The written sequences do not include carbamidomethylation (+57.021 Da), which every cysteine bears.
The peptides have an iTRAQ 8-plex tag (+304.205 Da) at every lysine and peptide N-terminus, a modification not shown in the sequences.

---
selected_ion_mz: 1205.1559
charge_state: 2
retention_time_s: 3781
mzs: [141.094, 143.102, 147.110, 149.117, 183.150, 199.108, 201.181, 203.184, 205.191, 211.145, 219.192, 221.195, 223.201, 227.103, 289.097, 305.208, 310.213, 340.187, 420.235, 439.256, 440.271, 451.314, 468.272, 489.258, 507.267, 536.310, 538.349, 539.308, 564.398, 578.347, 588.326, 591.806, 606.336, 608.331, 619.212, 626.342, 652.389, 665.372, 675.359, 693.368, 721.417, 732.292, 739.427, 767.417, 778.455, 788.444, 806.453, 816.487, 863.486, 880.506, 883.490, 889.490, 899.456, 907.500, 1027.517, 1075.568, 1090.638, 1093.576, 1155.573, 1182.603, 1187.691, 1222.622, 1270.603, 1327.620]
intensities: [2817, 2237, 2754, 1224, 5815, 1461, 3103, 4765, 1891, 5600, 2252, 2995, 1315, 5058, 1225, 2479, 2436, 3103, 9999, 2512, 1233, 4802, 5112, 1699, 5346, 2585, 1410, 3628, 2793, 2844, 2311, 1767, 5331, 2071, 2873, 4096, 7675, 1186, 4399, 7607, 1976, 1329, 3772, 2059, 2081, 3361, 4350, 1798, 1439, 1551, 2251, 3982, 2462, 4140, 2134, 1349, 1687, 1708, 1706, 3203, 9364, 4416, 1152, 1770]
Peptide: DSVSITWEPPLLDGGSK
Estimated confidence: 0.99
Modifications: only the fixed ones
Calculated mass: 2408.3049 Da
Cleavages seen: 14 of 16
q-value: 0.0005
Residues whose order the peaks leave open: P10-L11
Peak assignments: 451.314 (y1), 538.349 (y2), 652.389 (y4), 767.417 (y5), 880.506 (y6), 1090.638 (y8), 1187.691 (y9), 420.235 (b1), 507.267 (b2), 606.336 (b3), 693.368 (b4), 806.453 (b5), 907.500 (b6), 1093.576 (b7), 1222.622 (b8), 489.258 (b2-18), 588.326 (b3-18), 675.359 (b4-18), 788.444 (b5-18), 889.490 (b6-18), 1075.568 (b7-18), 578.347 (a3), 665.372 (a4), 778.455 (a5), 183.150 (int PL-28), 199.108 (int EP-28), 211.145 (int PL), 227.103 (int EP), 439.256 (int PLLD), 536.310 (int PPLLD)

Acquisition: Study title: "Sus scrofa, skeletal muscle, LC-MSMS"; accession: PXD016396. Sample organism: Sus scrofa domesticus. Protein digestion was performed with trypsin. Acquisition details: instrument Orbitrap Fusion, fragmentation HCD.